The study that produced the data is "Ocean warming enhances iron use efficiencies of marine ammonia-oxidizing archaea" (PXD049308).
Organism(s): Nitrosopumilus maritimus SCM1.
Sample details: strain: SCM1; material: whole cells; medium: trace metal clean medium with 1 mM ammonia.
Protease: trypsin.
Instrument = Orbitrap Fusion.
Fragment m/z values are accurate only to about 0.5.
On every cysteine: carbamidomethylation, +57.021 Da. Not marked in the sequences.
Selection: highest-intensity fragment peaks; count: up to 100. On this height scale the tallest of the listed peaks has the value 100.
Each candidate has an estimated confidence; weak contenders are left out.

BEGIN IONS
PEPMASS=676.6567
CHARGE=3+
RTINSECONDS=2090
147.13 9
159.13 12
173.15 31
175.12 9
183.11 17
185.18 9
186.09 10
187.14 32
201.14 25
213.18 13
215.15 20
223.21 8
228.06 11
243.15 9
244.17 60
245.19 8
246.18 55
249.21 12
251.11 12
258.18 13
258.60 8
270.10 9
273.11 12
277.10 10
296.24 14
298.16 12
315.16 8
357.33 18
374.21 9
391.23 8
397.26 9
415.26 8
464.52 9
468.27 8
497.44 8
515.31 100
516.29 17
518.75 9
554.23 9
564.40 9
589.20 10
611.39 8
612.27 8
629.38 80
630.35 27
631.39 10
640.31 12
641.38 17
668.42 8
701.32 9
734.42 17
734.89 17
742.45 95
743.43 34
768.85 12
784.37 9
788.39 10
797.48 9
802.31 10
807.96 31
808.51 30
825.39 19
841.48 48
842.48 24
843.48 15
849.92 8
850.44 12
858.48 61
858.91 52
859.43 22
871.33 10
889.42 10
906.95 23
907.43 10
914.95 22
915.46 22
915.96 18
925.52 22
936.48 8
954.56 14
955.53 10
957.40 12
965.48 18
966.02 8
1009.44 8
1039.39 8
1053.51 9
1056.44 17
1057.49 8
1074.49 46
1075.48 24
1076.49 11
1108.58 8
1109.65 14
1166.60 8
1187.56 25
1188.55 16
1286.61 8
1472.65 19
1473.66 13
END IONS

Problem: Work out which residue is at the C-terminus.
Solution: R, arginine.

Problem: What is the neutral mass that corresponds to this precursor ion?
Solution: It is 2026.948 Da, since (m/z − 1.00728) × 3 gives that value.

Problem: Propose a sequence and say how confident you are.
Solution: YSGMDFTSGQIVLNPGDAR (99%)

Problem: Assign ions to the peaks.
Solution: 175.12 -> y1 | 223.21 -> a2 | 246.18 -> y2 | 251.11 -> b2 | 258.18 -> y5^2 | 315.16 -> y6^2 | 497.44 -> y5-H2O | 515.31 -> y5 | 516.29 -> y5+i | 554.23 -> b5 | 611.39 -> y6-H2O | 612.27 -> y6-NH3 | 629.38 -> y6 | 630.35 -> y6+i | 701.32 -> b6 | 742.45 -> y7 | 743.43 -> y7+i | 784.37 -> b7-H2O | 802.31 -> b7 | 825.39 -> b16-H2O^2 | 841.48 -> y8 | 842.48 -> y8+i | 871.33 -> b8-H2O | 889.42 -> b8 | 936.48 -> y9-H2O | 954.56 -> y9 | 955.53 -> y9+i | 1056.44 -> b10-H2O | 1057.49 -> b10-H2O+i | 1074.49 -> b10 | 1075.48 -> b10+i | 1187.56 -> b11 | 1188.55 -> b11+i | 1286.61 -> b12